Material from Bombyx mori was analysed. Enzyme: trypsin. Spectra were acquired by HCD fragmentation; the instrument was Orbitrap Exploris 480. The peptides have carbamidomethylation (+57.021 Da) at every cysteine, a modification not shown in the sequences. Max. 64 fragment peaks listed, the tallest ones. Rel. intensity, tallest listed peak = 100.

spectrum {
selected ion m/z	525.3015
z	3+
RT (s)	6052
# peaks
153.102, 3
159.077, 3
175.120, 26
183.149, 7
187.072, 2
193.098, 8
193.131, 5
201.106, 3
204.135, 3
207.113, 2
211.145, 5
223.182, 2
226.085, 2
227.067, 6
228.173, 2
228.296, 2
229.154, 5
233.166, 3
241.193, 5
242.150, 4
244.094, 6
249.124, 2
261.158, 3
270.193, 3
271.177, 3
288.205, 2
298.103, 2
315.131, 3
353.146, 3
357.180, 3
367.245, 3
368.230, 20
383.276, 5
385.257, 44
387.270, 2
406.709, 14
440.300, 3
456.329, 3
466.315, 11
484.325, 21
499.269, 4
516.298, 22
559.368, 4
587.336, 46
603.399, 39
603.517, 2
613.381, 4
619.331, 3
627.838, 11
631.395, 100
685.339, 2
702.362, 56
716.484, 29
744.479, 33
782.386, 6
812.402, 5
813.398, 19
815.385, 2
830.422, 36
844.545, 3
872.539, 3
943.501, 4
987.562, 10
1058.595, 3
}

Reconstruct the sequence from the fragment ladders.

The neutral mass is 1572.883 Da for the 3+ precursor at m/z 525.3015.

For the y series, read from the C-terminus and start from water plus a proton (19.018):
y1 175.120: +156.102 = R
y2 288.205: +113.085 = L/I
y3 385.257: +97.052 = P
y4 516.298: +131.041 = M
y5 587.336: +71.038 = A
y6 702.362: +115.026 = D
y7 830.422: +128.060 = Q
y8 943.501: +113.079 = L/I
How far from the last y ion to MH+? 630.39 = an unread stretch

b ions: N-terminus first, starting mass one proton (1.007):
b2 270.193: +269.186 = maybe L/I + R; order not shown
b3 383.276: +113.083 = L/I
b4 484.325: +101.049 = T
b5 631.395: +147.070 = F
b6 744.479: +113.084 = L/I
b7 872.539: +128.060 = Q
b8 987.562: +115.023 = D
b9 1058.595: +71.033 = A

Putting the steps together: (269.186 Da)LTFLQDAMPLR. This is not a full sequence. L stands for leucine or isoleucine, which have the same mass.

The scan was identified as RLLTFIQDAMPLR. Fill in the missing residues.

- RL: calculated 269.185, observed 269.186
Calculated mass 1572.881 Da; observed 1572.883 Da.

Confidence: confident, 99%
Identified fragments: y1+ +R 175.120 | y2+ +L 288.205 | y3+ +P 385.257 | y3++ 193.131 | y4+ +M 516.298 | y5+ +A 587.336 | y6+ +D 702.362 | y7+ +Q 830.422 | y8+ +I 943.501 | b2+ +RL 270.193 | b3+ +L 383.276 | b4+ +T 484.325 | b5+ +F 631.395 | b6+ +I 744.479 | b7+ +Q 872.539 | b8+ +D 987.562 | b9+ +A 1058.595 | y2-NH3+ 271.177 | y3-H2O+ 367.245 | y3-NH3+ 368.230 | y4-NH3+ 499.269 | y6-NH3+ 685.339 | y7-NH3+ 813.398 | y7-H2O++ 406.709 | b4-H2O+ 466.315 | b5-H2O+ 613.381 | a4+ 456.329 | a5+ 603.399 | a6+ 716.484 | a7+ 844.545 | int. DA-CO 159.077 | int. PL-CO 183.149 | int. DA 187.072 | int. PL 211.145 | int. IQ 242.150 | int. QD 244.094 | int. TF 249.124 | int. QDA 315.131 | int. IQD 357.180